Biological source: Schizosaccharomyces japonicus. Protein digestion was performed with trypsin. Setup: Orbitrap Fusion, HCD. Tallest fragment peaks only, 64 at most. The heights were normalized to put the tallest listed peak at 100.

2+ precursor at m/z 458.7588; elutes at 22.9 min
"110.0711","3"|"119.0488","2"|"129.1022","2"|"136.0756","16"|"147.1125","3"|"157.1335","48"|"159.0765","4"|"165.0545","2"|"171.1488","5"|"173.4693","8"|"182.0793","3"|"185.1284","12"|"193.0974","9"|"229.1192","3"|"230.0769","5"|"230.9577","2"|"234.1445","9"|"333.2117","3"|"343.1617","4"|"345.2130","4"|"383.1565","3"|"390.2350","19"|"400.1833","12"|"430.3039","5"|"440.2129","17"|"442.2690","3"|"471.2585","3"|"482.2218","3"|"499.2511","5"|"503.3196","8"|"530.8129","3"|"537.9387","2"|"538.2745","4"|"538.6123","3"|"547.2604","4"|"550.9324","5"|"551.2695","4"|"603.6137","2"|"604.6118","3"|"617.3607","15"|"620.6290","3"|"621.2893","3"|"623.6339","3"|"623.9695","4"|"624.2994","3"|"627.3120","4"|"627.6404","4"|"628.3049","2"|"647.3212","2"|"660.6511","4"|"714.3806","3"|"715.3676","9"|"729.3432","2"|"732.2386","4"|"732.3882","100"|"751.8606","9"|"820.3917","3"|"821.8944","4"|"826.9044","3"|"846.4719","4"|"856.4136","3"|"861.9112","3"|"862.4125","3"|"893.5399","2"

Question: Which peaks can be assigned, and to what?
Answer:
147.1125,y1
234.1445,y2
333.2117,y3
390.2350,y4
503.3196,y5
617.3607,y6
732.3882,y7
185.1284,b2
129.1022,y1-H2O
714.3806,y7-H2O
715.3676,y7-NH3
157.1335,a2
229.1192,int ID
230.0769,int DN
343.1617,int IDN
400.1833,int DNIG

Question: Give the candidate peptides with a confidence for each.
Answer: AIDNIGVSK
P(correct): 0.99

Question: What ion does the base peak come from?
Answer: m/z 732.3882, ion y7, the last 7 residues (DNIGVSK), charge 1+.

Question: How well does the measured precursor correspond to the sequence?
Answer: With a calculated m/z of 458.7585, the error comes to +0.5 ppm.

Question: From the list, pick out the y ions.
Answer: y1, y2, y3, y4, y5, y6 and y7.

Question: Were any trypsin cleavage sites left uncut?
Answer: Missed cleavages: none.